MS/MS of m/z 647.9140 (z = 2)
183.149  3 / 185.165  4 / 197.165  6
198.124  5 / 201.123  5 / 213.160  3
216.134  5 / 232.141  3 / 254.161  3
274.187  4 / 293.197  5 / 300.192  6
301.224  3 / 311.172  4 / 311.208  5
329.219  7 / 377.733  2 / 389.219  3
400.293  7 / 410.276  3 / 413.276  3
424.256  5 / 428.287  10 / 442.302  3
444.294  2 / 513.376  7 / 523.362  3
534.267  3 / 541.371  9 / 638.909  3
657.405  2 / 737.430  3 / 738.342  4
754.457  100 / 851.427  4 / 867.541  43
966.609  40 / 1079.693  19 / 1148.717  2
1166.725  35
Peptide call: KSIVLPNVLVGR
Posterior probability: 99%
Precursor mass error: +0.1 ppm
Organism: Chlorobaculum tepidum
Order not shown by the fragments: N7-V8, L9-V10, G11-R12
Identified fragments: y2 +GR at 232.141; y4 +LV at 444.294; y6 +NV at 657.405; y7 +P at 754.457; y7^2+ at 377.733; y8 +L at 867.541; y9 +V at 966.609; y10 +I at 1079.693; y11 +S at 1166.725; b2 +KS at 216.134; b3 +I at 329.219; b4 +V at 428.287; b5 +L at 541.371; y7-NH3 at 737.430; y11-H2O at 1148.717; b2-H2O at 198.124; b3-H2O at 311.208; b4-H2O at 410.276; b5-H2O at 523.362; a3 at 301.224; a4 at 400.293; a5 at 513.376; precursor-H2O^2+ at 638.909; int IV-CO at 185.165; int SI at 201.123; int IV at 213.160; int SIV at 300.192; int PNV at 311.172; int SIVL at 413.276; int VLPN at 424.256

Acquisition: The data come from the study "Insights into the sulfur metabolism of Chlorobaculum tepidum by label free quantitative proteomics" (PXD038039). Organism of origin: Chlorobaculum tepidum TLS. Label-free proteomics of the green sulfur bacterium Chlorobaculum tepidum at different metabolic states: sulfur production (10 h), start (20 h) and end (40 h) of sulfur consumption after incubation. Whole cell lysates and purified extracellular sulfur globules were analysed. Digestion enzyme: trypsin. The experiment used HCD for fragmentation.